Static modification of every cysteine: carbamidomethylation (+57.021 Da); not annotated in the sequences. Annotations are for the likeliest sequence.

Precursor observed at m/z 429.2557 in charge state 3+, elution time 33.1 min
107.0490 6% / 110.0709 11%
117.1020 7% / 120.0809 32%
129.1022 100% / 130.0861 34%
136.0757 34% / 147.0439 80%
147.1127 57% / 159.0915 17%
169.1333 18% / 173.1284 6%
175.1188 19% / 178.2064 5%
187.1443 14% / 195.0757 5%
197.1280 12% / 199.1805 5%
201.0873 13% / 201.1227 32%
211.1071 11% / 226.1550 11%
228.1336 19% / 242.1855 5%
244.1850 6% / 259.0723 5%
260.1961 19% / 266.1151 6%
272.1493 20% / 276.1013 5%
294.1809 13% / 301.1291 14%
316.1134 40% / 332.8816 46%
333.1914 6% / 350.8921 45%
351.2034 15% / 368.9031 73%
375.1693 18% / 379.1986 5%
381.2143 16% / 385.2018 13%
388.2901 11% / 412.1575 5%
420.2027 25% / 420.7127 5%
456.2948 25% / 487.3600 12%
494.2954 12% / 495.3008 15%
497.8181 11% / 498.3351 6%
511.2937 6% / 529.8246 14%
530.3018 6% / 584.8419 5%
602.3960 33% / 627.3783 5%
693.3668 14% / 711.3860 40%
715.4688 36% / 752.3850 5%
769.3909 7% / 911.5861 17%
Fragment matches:
  147.1127 y1
  260.1961 y2
  388.2901 y3
  487.3600 y4
  244.1850 y4^2
  715.4688 y6
  911.5861 y8
  456.2948 y8^2
  228.1336 b2
  375.1693 b3
  129.1022 y1-H2O
  130.0861 y1-NH3
  242.1855 y2-H2O
  584.8419 y10-H2O^2
  211.1071 b2-NH3
Potential peptides: {"VQM(ox)PVLDVKLK": "secure, 99%"}
Calculated monoisotopic mass: 1284.7475 Da
Precursor mass error: -1.8 ppm
Share of listed intensity explained: 31%
Precursor neutral mass: 1284.745 Da

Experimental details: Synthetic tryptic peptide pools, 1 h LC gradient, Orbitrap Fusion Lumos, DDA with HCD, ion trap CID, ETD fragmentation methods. Recorded for this sample: run type: standard; material: synthetic tryptic peptide pool. Tandem mass spectra were obtained by HCD. Source: synthetic peptides.